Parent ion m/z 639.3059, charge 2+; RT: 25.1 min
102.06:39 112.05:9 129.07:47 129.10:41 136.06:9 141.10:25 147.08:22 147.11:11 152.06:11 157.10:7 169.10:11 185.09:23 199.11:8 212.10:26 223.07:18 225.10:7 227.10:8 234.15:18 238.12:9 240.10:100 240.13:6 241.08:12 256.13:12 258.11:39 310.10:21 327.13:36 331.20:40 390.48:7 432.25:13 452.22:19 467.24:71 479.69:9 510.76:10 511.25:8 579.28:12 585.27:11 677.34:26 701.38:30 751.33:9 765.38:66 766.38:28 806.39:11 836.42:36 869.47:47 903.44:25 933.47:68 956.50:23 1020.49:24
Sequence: EQSPASVM(+15.99)TPSK
Match probability: 0.99
Mods: oxidation on M8 | Chemical formula: C52H88N14O21S | Monoisotopic mass: 1276.5969 Da | Mass error: +0.3 ppm | Intensity explained: 67% | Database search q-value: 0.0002 | Protein: FACT complex subunit spt16 (dre4, Q8IRG6) | Location: 412-423 | Organism: Drosophila melanogaster | Precursor neutral mass: 1276.597 Da | Termini: one end was not made by the enzyme | Residues the ladder does not order: E1-Q2, S6-V7
Interpreted peaks:
mz,ion
240.10,b2-H2O
467.24,y9 2+
933.47,y9
765.38,y7
869.47,y9-CH4SO
129.10,y1-H2O
331.20,y3
258.11,b2
102.06,a1
327.13,b3-H2O
836.42,y8
701.38,y7-CH4SO
141.10,int PA-CO
185.09,int SP
234.15,y2
432.25,y4
579.28,y5
256.13,int SPA
241.08,b2-NH3
147.11,y1
169.10,int PA
510.76,y10 2+
238.12,int SPA-H2O
199.11,int TP
157.10,int SP-CO

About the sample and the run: Sample organism: Drosophila melanogaster. The digesting enzyme was trypsin. Fragmentation: HCD; instrument: Q Exactive.